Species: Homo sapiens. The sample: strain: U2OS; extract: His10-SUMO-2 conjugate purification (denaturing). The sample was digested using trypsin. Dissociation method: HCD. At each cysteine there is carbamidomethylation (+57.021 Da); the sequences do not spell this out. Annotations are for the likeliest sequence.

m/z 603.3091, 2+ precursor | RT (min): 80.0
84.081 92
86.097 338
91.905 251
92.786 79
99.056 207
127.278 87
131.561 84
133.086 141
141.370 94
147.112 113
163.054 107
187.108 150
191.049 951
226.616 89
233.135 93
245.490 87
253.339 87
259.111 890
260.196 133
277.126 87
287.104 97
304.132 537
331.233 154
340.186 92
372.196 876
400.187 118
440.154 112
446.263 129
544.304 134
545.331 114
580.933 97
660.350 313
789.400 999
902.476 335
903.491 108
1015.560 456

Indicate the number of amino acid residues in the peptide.
The peptide has 10 residues.

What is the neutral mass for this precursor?
1204.604 Da, calculated as (m/z − 1.00728) × 2.

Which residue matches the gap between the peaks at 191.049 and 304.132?
That is a gap of 113.083, so it matches leucine or isoleucine (L/I) (residue mass 113.084).

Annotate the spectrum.
147.112 -> y1 +K, 260.196 -> y2 +L, 331.233 -> y3 +A, 446.263 -> y4 +D, 545.331 -> y5 +V, 660.350 -> y6 +D, 789.400 -> y7 +E, 902.476 -> y8 +I, 1015.560 -> y9 +L, 191.049 -> b1 +(carb)-M(ox), 304.132 -> b2 +L, 163.054 -> a1, 84.081 -> imm. K-17, 86.097 -> imm. L/I

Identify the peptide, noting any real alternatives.
(carb)-M(ox)LIEDVDALK - 99%